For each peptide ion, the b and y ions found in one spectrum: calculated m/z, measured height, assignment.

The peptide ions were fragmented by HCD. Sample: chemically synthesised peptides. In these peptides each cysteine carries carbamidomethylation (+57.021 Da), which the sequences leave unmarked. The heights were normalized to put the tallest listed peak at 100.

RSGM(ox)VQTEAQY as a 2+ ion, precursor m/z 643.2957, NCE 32
182.081 38 y1
274.136 3 b5 2+
310.140 18 y2
338.166 8 b6 2+
381.177 8 y3
388.690 29 b7 2+
448.197 20 b4
453.211 14 b8 2+
488.729 16 b9 2+
547.266 37 b5
675.324 69 b6
776.372 36 b7
905.415 100 b8
976.452 71 b9
1104.510 22 b10

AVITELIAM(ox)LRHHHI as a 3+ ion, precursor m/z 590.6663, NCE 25
132.102 7 y1
171.113 25 b2
269.161 4 y2
284.197 10 b3
385.245 5 b4
406.220 2 y3
480.253 3 y7 2+
514.287 2 b5
515.772 9 y8 2+
572.314 18 y9 2+
628.856 19 y10 2+
693.377 37 y11 2+
743.901 100 y12 2+
800.443 89 y13 2+
849.977 3 y14 2+

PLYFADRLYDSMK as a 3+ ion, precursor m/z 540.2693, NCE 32
147.113 30 y1
211.144 32 b2
278.153 8 y2
365.185 27 y3
374.207 5 b3
456.734 4 y7 2+
480.212 4 y4
514.247 1 y8 2+
521.276 1 b4
549.766 8 y9 2+
623.300 30 y10 2+
627.811 5 b10 2+
643.276 3 y5
704.832 100 y11 2+
761.374 48 y12 2+
912.461 2 y7
1098.525 6 y9
1245.593 7 y10
1341.647 1 b11

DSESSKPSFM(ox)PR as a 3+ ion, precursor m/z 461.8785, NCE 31
175.119 3 y1
203.066 16 b2
272.172 11 y2
332.109 1 b3
375.684 14 y6 2+
419.207 6 y3
439.731 11 y7 2+
483.247 2 y8 2+
526.763 19 y9 2+
566.276 5 y4
591.285 10 y10 2+
634.801 3 y11 2+
653.308 10 y5
750.360 100 y6
878.455 2 y7
965.487 2 y8

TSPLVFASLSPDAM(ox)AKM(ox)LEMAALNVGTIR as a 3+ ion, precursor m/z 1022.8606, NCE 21
175.119 5 y1
389.251 9 y3
399.224 18 b4
446.272 9 y4
498.292 41 b5
645.361 18 b6
659.383 18 y6
716.398 18 b7
772.468 14 y7
803.430 9 b8
843.505 18 y8
890.436 55 b17 2+
890.960 27 y16 2+
914.542 14 y9
916.514 18 b9
926.478 9 y17 2+
946.978 23 b18 2+
1003.546 18 b10
1011.500 23 b19 2+
1032.518 73 y19 2+
1045.582 14 y10
1076.034 100 y20 2+
1077.020 45 b20 2+
1100.599 5 b11
1112.539 9 b21 2+
1132.576 27 y21 2+
1148.057 9 b22 2+
1176.092 50 y22 2+
1204.599 9 b23 2+
1211.611 45 y23 2+
1285.145 82 y24 2+
1286.663 9 b13
1287.709 9 y12
1311.155 5 b25 2+
1334.679 14 y25 2+
1339.666 5 b26 2+
1892.950 9 b18

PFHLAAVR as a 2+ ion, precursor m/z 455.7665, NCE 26
175.119 6 y1
245.128 9 b2
274.187 1 y2
333.706 100 y6 2+
345.224 5 y3
382.187 18 b3
407.240 26 y7 2+
416.262 35 y4
495.271 4 b4
529.346 53 y5
566.309 2 b5
637.346 2 b6
666.405 52 y6
736.414 1 b7
813.473 13 y7

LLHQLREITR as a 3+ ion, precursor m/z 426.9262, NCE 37
175.119 38 y1
227.175 3 b2
276.167 9 y2
337.701 2 y5 2+
364.234 3 b3
389.251 11 y3
394.243 19 y6 2+
458.272 63 y7 2+
518.293 42 y4
526.802 100 y8 2+
583.344 40 y9 2+
787.478 1 y6

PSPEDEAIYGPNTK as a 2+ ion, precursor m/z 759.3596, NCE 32
147.113 13 y1
185.092 41 b2
248.160 11 y2
362.203 4 y3
411.187 5 b4
459.256 30 y4
516.278 79 y5
526.214 8 b5
667.317 100 y12 2+
679.341 100 y6
710.833 9 y13 2+
726.294 8 b7
792.425 37 y7
839.378 4 b8
863.462 37 y8
992.505 24 y9
1002.441 2 b9
1059.463 2 b10
1107.532 57 y10
1236.574 28 y11
1333.627 41 y12
1420.659 11 y13

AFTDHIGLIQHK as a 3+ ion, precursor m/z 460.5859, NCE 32
147.113 16 y1
219.113 20 b2
263.161 2 y4 2+
284.172 47 y2
320.160 1 b3
348.214 1 y6 2+
404.756 2 y7 2+
412.230 14 y3
473.285 49 y8 2+
525.314 19 y4
530.799 15 y9 2+
581.322 55 y10 2+
654.857 18 y11 2+
695.420 100 y6
742.352 3 b7
808.504 36 y7
855.436 2 b8
945.563 5 y8
1060.590 2 y9

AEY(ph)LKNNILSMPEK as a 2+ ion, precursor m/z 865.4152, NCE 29
147.113 39 y1
373.208 100 y3
444.117 58 b3
504.249 20 y4
557.201 20 b4
591.281 34 y5
704.365 19 y6
765.375 36 y12 2+
799.339 7 b6
817.449 9 y7
829.897 9 y13 2+
913.382 8 b7
931.492 11 y8
1026.466 43 b8
1045.535 42 y9
1139.550 14 b9
1173.630 27 y10
1226.582 6 b10
1286.714 8 y11
1357.622 23 b11

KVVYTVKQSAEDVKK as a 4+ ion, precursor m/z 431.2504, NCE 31
147.113 37 y1
187.642 100 y3 2+
228.171 32 b2
245.155 21 y4 2+
245.655 5 b4 2+
275.208 66 y2
309.676 8 y5 2+
327.239 29 b3
344.861 8 y9 3+
345.195 11 y6 2+
374.276 45 y3
388.711 8 y7 2+
452.740 5 y8 2+
465.921 3 y12 3+
473.790 11 b8 2+
489.303 66 y4
490.302 34 b4
498.944 5 y13 3+
516.788 39 y9 2+
517.306 34 b9 2+
531.966 5 y14 3+
552.824 8 b10 2+
566.322 16 y10 2+
591.350 16 b5
616.846 32 y11 2+
617.346 24 b11 2+
618.346 45 y5
674.859 11 b12 2+
689.383 21 y6
690.419 21 b6
698.378 53 y12 2+
747.912 11 y13 2+
776.415 16 y7
818.513 5 b7
904.473 11 y8
1032.568 5 y9

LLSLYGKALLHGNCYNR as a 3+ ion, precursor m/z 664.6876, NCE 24
227.175 18 b2
314.207 10 b3
460.693 9 y7 2+
517.235 2 y8 2+
605.371 10 b11 2+
701.854 30 y12 2+
726.299 2 y5
783.386 41 y13 2+
839.928 15 y14 2+
883.444 100 y15 2+
920.379 6 y7
939.986 10 y16 2+
1072.677 6 b10

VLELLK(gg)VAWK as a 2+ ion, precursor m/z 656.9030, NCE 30
147.113 25 y1
213.160 79 b2
333.192 36 y2
342.202 56 b3
404.229 31 y3
429.763 5 y6 2+
455.286 25 b4
486.305 11 y7 2+
503.298 33 y4
550.827 13 y8 2+
568.370 7 b5
607.369 19 y9 2+
745.436 58 y5
810.508 6 b6
858.520 70 y6
909.577 5 b7
971.604 72 y7
980.614 8 b8
1100.646 100 y8
1213.730 10 y9

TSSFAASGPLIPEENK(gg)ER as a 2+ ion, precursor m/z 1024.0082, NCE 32
175.119 3 y1
189.087 1 b2
276.119 2 b3
304.162 1 y2
494.225 2 b5
546.299 1 y3
565.262 2 b6
660.342 6 y4
709.315 1 b8
789.385 5 y5
918.428 2 y6
919.452 3 b10
1015.480 100 y7
1128.564 8 y8
1241.648 2 y9
1338.701 22 y10
1395.723 21 y11
1482.755 19 y12
1553.792 9 y13
1624.829 3 y14